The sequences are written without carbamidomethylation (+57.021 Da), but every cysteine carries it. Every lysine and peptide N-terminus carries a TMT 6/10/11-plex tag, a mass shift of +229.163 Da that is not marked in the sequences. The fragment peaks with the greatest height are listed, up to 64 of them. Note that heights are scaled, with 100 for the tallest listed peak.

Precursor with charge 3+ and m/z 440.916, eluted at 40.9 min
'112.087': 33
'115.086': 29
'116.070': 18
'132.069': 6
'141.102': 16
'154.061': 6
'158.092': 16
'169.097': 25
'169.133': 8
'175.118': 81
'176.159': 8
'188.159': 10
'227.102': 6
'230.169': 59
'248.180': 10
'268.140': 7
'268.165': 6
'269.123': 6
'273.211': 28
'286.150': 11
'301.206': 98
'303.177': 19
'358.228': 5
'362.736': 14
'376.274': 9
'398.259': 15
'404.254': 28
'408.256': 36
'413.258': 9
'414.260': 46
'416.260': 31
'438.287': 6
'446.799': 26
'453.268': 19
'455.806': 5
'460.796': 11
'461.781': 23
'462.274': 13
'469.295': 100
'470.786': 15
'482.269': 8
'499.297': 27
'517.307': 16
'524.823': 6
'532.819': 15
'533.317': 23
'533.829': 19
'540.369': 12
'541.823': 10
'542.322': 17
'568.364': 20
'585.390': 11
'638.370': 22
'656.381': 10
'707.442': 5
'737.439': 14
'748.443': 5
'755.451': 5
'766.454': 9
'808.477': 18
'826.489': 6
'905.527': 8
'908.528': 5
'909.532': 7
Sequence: APAVRT[Phospho]LQR [secure]
Elemental formula: C51[13C]4H99N17[15N]O17P; Monoisotopic mass: 1319.7278 Da; Explained intensity: 60%; Bond coverage: 8 of 8; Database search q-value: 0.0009; Protein: Plakophilin-3 (PKP3, Q9Y446); Position in protein: 245-253; Organism: Homo sapiens; Neutral mass: 1319.726 Da
Peak labels:
| m/z | ion |
|---|---|
| 112.087 | immonium R-NH3 |
| 141.102 | PA-CO internal |
| 158.092 | y1-NH3+ |
| 169.097 | PA internal |
| 175.118 | y1+ |
| 230.169 | whole tag |
| 268.165 | PAV internal |
| 273.211 | a1+ |
| 286.150 | y2-NH3+ |
| 301.206 | b1+ |
| 303.177 | y2+ |
| 362.736 | b5++ |
| 398.259 | b2+ |
| 404.254 | b6-H3PO4++ |
| 408.256 | precursor-H3PO4+++ |
| 413.258 | y7-H3PO4++ |
| 416.260 | y3+ |
| 460.796 | b7-H3PO4++ |
| 461.781 | y8-H3PO4++ |
| 469.295 | b3+ |
| 499.297 | y4-H3PO4+ |
| 524.823 | b8-H3PO4++ |
| 540.369 | a4+ |
| 568.364 | b4+ |
| 707.442 | b5-NH3+ |

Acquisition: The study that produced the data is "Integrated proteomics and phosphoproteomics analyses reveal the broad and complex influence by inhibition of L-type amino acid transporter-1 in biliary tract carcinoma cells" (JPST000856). Biological source: Homo sapiens. Recorded for this sample: strain: KKU-213; material: biliary tract cancer cells; extract: IMAC phosphopeptide enrichment. Proteins were cut into peptides with trypsin. Source instrument: Q Exactive.